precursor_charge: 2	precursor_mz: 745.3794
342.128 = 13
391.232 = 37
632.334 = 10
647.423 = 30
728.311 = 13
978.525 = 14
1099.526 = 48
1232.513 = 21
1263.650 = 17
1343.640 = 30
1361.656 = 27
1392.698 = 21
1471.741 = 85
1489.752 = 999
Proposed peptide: PEDGLSEDKKPFK
Certainty: near certain, 99%
Calculated mass: 1488.7460 Da
Explained intensity: 90%
Cleavages seen: 8 of 12
Protein: Caldesmon 1 (Cald1, E9QA15)
Position in protein: 599-611
Protein's organism: Mus musculus
Precursor neutral mass: 1488.744 Da
What each peak is: [(1489.75, "p"), (1099.53, "b10"), (391.23, "y3"), (647.42, "y5"), (1343.64, "b12"), (1392.70, "y12"), (1263.65, "y11"), (978.53, "y8"), (342.13, "b3"), (728.31, "b7"), (632.33, "y11²⁺")]

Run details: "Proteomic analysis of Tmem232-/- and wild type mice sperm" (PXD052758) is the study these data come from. Species sampled: Mus musculus. Sample details: material: sperm from caudal epididymis; time: 8 weeks old; multiplexed genotypes: Tmem232 knockout and wild type. Digested with trypsin. Instrument = timsTOF Pro. Multiply charged fragments may be listed at their singly charged m/z, since the data were charge-deconvoluted.